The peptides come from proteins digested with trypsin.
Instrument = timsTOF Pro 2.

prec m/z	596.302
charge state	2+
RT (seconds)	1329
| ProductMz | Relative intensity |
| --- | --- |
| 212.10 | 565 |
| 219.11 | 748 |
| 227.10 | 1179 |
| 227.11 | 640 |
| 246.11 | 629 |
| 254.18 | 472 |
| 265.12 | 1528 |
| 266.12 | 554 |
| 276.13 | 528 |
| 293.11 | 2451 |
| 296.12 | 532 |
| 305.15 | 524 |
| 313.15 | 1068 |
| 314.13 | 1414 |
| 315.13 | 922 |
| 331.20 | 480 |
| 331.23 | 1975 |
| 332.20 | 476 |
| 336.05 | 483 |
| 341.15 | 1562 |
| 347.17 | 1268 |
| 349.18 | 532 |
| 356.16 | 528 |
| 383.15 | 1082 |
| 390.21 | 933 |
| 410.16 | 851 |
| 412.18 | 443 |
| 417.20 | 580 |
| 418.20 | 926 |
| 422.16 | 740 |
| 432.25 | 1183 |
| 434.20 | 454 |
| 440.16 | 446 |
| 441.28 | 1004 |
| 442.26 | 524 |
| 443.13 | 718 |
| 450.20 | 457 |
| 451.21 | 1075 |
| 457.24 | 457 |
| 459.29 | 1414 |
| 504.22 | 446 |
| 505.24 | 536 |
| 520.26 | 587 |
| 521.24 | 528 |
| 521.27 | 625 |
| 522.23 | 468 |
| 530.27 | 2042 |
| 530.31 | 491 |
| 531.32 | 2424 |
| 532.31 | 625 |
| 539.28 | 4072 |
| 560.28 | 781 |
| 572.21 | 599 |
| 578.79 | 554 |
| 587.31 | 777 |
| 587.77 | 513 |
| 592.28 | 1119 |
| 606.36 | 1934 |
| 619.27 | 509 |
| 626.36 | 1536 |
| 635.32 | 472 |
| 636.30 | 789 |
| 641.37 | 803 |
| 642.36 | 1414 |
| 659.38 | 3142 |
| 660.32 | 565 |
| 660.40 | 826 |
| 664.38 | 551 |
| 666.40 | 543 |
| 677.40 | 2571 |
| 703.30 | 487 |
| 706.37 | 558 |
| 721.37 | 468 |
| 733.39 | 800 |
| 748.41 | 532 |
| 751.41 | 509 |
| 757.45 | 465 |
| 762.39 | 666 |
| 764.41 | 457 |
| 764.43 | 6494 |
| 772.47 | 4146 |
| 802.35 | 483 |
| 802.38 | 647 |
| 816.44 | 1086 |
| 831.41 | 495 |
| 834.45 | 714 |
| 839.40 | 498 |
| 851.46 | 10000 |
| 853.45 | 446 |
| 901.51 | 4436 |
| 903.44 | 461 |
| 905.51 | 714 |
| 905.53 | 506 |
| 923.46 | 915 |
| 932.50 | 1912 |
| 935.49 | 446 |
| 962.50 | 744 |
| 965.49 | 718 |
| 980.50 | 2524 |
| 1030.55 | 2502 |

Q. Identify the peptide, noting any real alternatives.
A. GGPESSAFQALK
How sure: firm

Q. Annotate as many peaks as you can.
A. 331.23 is y3, 459.29 is y4, 606.36 is y5, 677.40 is y6, 764.43 is y7, 851.46 is y8, 980.50 is y9, 539.28 is y10++, 212.10 is b3, 341.15 is b4, 441.28 is y4-H2O, 442.26 is y4-NH3, 962.50 is y9-H2O, 530.27 is y10-H2O++, 313.15 is a4, 246.11 is int. SSA, 296.12 is int. PES-H2O, 314.13 is int. PES, 347.17 is int. AFQ, 418.20 is int. AFQA, 434.20 is int. SAFQ, 619.27 is int. PESSAF

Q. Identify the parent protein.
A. Interferon gamma inducible protein 47 (Ifi47, Q99M59), residues 380 to 391.